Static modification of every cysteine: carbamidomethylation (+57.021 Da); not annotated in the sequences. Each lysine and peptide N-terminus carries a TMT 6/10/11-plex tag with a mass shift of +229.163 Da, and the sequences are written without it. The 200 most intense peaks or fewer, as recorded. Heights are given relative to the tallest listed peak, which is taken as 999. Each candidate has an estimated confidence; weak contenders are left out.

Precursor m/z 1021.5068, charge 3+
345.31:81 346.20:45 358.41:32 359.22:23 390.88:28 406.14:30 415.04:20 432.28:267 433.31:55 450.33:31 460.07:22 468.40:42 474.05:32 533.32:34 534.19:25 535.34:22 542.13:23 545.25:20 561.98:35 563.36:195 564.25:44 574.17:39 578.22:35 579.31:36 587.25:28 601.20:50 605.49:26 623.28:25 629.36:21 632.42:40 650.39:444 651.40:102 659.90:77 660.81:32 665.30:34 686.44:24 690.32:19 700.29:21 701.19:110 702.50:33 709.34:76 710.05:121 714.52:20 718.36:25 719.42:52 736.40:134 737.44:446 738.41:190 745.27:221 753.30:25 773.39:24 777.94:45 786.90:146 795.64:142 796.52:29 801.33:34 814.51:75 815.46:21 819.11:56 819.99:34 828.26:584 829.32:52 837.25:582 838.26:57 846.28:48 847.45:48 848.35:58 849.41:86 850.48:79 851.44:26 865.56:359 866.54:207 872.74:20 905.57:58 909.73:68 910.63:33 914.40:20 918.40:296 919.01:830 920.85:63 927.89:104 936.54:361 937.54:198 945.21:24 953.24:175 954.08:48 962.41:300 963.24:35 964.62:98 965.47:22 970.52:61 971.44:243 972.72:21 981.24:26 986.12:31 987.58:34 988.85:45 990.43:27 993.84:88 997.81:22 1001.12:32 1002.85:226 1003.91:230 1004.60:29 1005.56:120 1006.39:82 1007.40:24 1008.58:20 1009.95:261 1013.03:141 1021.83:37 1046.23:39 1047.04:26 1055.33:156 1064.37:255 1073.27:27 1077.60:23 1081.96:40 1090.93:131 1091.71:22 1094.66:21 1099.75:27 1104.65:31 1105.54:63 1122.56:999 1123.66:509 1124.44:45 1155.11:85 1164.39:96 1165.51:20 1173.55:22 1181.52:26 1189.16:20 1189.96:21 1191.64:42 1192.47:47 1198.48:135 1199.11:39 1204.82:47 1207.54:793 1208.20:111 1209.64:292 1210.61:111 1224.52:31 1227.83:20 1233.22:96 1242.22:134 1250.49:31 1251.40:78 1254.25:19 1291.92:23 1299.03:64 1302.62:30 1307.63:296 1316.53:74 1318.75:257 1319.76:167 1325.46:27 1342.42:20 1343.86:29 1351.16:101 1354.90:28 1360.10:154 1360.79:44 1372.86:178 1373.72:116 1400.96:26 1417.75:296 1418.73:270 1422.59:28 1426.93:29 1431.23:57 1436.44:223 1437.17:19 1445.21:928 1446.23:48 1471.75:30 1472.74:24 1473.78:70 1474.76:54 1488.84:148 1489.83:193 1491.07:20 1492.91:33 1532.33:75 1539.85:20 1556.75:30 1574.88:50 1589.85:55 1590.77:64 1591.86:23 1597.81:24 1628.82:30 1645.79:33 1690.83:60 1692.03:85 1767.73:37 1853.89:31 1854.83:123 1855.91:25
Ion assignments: 1122.56 = y11 or b9 | 1207.54 = b22²⁺ | 837.25 = b15-H2O²⁺ | 737.44 = y7 | 650.39 = y6 | 936.54 = y9 | 865.56 = y8 | 1417.75 = b12 | 918.40 = y9-H2O or b16-H2O²⁺ | 1209.64 = y12 | 1418.73 = b12 13C | 432.28 = y4 | 1318.75 = b11 | 1064.37 = b19²⁺ | 971.44 = y19²⁺ or b17²⁺ | 866.54 = y8 13C | 937.54 = y9 13C | 563.36 = y5 | 738.41 = y7 13C | 1319.76 = b11 13C | 1360.10 = b25²⁺ | 1488.84 = b13 | 795.64 = b14²⁺ | 736.40 = b5 | 1005.56 = y10-H2O | 1210.61 = y12 13C | 927.89 = b16²⁺ | 651.40 = y6 13C | 964.62 = b7 | 1164.39 = y23²⁺ | 1006.39 = y10-H2O 13C | 345.31 = y3 | 1473.78 = y14 | 1590.77 = b14 13C | 1690.83 = b15 | 1589.85 = b14 | 1474.76 = y14 13C | 1574.88 = y15 | 564.25 = y5 13C | 665.30 = b4 | 1645.79 = y16 | 1853.89 = b16 | 1471.75 = b13-NH3 | 1472.74 = b13-NH3 13C | 965.47 = b7 13C
First choice: QGYSANNGTPVVATTYSVSAQSSMSGIR (98%)
Calculated monoisotopic mass: 3061.4978 Da
Mass error: +0.3 ppm
Share of listed intensity explained: 44%
Source protein: Diphosphoinositol polyphosphate phosphohydrolase 1 (NUDT3, O95989)
Protein positions: 145-172
Species: Homo sapiens
Observed mass: 3061.499 Da
Residues the ladder does not order: Q1-S4, G8-V11, S17-S19, G26-R28

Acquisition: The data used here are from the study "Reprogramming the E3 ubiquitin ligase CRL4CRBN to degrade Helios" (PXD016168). The sample was taken from Homo sapiens. The sample: run type: fraction series; strain: Jurkat; material: cells; health: T-cell acute lymphoblastic leukemia cell line; time: 4 hours; tmt channels: vehicle (DMSO) x3, ALV1 1 µM, ALV2 1 µM; fraction: 19. Digestion enzyme: trypsin. Instrument: Orbitrap Fusion Lumos; fragmentation: CID. Low-resolution MS/MS; allow 0.5 m/z on fragment masses.